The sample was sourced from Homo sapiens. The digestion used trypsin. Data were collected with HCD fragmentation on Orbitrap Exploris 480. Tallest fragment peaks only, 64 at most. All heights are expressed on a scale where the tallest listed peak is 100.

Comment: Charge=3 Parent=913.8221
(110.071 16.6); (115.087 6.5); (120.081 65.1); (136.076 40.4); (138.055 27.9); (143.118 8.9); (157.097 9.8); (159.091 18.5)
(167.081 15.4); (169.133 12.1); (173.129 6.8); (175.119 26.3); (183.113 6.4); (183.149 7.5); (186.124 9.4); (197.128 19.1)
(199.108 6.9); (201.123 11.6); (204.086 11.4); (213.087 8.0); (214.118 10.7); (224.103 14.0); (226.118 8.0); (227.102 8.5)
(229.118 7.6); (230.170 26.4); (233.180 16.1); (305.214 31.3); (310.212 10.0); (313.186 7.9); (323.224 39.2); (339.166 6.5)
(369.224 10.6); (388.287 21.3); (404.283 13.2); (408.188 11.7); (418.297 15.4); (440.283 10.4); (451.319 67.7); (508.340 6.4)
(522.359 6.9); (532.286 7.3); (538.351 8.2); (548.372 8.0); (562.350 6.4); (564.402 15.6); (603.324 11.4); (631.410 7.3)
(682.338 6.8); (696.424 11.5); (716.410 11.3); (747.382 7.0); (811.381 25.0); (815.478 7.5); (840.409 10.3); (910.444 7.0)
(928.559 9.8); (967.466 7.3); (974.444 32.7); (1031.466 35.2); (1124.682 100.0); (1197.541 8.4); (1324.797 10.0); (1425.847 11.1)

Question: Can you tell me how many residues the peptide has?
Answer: Residues: 22.

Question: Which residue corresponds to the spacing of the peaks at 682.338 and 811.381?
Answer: Subtraction gives 129.043, which matches the residue mass of glutamate (E) (129.043).

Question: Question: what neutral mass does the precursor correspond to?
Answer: 2738.444 Da = 3 × (m/z − 1.00728).

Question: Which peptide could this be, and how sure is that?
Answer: [+304.2071]-M[+15.9949]ETEYGPSVTSIPVIVIAYPPR
Confidence: very strong, 99%
Other possibilities: none

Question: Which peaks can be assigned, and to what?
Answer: 175.119 y1; 369.224 y3; 532.286 y4; 603.324 y5; 716.410 y6; 815.478 y7; 928.559 y8; 1124.682 y10; 1324.797 y12; 1425.847 y13; 682.338 b3; 811.381 b4; 974.444 b5; 1031.466 b6; 747.382 b4-CH4SO; 910.444 b5-CH4SO; 967.466 b6-CH4SO; 1197.541 b8-H2O; 310.212 internal-IPV; 136.076 Imm-Y; 305.214 intact tag

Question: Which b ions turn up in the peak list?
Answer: b3, b4, b5 and b6.

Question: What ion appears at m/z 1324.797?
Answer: That peak, m/z 1324.797, is y12: the last 12 residues (SIPVIVIAYPPR), charge 1+.